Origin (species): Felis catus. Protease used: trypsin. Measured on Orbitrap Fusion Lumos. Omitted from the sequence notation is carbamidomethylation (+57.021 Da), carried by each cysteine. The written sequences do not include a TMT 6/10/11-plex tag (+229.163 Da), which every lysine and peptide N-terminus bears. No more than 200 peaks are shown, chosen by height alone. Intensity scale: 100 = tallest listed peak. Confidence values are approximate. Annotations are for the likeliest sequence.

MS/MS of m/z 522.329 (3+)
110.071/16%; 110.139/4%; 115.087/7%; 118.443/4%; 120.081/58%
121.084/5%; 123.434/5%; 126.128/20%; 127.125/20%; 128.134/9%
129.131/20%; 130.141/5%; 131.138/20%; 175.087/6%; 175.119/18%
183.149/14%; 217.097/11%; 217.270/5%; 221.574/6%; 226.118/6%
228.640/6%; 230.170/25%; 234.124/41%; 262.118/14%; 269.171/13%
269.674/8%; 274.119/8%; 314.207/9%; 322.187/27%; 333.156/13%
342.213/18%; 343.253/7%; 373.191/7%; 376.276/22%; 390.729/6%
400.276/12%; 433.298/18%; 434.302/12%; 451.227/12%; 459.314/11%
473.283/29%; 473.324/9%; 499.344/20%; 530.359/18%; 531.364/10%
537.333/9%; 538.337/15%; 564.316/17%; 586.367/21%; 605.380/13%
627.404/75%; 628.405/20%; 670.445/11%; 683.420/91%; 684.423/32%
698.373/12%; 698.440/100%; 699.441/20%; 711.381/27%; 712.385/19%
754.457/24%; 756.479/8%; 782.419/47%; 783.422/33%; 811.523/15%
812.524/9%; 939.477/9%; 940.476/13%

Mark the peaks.
mz,ion
175.119,y1 +R
473.283,y4 +GQL
586.367,y5 +L
683.420,y6 +P
342.213,y6^2+
754.457,y7 +A
499.344,b3 +VVA
627.404,b5 +AG
698.440,b6 +A
811.523,b7 +L
670.445,a6
230.170,whole tag
126.128,reporter
127.125,reporter
128.134,reporter
129.131,reporter
130.141,reporter
131.138,reporter
628.405,b5 M+1
684.423,y6 M+1
699.441,b6 M+1
812.524,b7 M+1

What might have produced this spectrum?
#1 VVAAGALAPLGQLR | near certain, 98%